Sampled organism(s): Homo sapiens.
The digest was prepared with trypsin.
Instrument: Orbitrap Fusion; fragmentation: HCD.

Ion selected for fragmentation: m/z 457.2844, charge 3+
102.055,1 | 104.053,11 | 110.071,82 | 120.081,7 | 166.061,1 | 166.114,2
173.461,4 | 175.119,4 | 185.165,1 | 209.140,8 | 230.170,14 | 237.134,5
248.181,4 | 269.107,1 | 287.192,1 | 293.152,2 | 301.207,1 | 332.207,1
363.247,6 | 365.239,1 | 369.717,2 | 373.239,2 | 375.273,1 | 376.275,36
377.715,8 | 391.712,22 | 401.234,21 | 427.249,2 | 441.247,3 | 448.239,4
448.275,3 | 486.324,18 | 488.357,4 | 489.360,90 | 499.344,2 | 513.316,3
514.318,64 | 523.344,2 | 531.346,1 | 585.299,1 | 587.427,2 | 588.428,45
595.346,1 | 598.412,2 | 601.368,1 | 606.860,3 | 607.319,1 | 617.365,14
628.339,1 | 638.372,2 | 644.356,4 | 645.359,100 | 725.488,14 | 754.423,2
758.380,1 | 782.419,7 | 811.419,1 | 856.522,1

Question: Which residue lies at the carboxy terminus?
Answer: Lysine, symbol K.

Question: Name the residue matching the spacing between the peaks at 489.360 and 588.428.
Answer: Spacing 99.068 -> valine (V), residue mass 99.068.

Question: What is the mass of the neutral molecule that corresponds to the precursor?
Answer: The expression (m/z − 1.00728) × 3 evaluates to 1368.831 Da.

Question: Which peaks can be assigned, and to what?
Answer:
376.275,y1
489.360,y2
588.428,y3
725.488,y4
363.247,y4++
856.522,y5
287.192,b1
401.234,b2
514.318,b3
645.359,b4
782.419,b5
391.712,b5++
441.247,b6++
373.239,a2
486.324,a3
617.365,a4
754.423,a5
209.140,int HV-CO
237.134,int HV
269.107,int MH
104.053,Imm-M
110.071,Imm-H
230.170,whole tag

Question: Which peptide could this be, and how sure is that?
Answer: (+229.16)-GNLMHVLK(+229.16), almost certain, 99%

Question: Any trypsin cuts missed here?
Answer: It has none.

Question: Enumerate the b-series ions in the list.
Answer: b1, b2, b3, b4, b5 and b6.

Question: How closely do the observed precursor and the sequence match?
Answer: The mass error is -0.3 ppm, as the calculated m/z is 457.2845.